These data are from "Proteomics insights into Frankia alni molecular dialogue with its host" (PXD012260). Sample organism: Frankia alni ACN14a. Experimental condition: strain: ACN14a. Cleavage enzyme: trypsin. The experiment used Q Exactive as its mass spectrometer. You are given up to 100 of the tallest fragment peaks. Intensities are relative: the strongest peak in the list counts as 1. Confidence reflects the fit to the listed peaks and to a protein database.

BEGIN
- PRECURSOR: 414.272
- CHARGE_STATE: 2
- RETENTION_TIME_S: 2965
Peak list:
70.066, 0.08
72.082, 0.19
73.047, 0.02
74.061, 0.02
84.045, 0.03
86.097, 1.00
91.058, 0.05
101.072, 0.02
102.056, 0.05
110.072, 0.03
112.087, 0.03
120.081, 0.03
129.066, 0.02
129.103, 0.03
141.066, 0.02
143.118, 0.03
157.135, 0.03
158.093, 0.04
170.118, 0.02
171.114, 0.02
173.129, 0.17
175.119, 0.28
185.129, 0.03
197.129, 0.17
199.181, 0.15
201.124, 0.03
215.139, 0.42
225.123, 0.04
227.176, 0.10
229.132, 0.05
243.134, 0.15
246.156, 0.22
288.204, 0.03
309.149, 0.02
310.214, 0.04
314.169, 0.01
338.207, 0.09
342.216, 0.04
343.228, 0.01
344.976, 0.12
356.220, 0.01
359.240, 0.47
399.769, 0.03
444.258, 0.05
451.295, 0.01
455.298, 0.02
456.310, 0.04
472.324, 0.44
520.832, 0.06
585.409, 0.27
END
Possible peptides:
1. ELLLLAR: 0.99
Modified residues: none
Calculated mass: 826.5276 Da
Bonds covered: 5 of 6
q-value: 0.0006
Taxon: Frankia alni
Peak identities: y1 (175.119) | y2 (246.156) | y3 (359.240) | y4 (472.324) | y5 (585.409) | b2 (243.134) | b3 (356.220) | y1-NH3 (158.093) | y2-NH3 (229.132) | y3-NH3 (342.216) | y4-NH3 (455.298) | b2-H2O (225.123) | b3-H2O (338.207) | b4-H2O (451.295) | a1 (102.056) | a2 (215.139) | internal LA-CO (157.135) | internal LA (185.129) | internal LL-CO (199.181) | internal LL (227.176) | E-H2O immonium (84.045) | L/I immonium (86.097) | R-NH3 immonium (112.087)